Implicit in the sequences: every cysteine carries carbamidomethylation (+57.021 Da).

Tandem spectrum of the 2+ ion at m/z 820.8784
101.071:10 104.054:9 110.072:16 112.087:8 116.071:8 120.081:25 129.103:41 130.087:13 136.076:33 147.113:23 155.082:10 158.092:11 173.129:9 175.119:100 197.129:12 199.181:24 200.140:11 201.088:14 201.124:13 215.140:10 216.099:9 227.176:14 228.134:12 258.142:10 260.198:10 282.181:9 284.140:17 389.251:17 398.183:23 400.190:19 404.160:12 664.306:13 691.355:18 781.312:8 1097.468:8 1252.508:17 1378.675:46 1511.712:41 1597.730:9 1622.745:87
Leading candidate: no peptide assigned

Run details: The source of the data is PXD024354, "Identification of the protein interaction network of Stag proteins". The sample originates from Homo sapiens. Sample details: strain: HCT116 RAD21-mAID-mClover OsTIR1; material: chromatin-bound protein immunoprecipitate. Peptides were produced with trypsin as the protease. For these measurements the instrument was Q Exactive. Note that fragments of known charge are reported as if singly charged.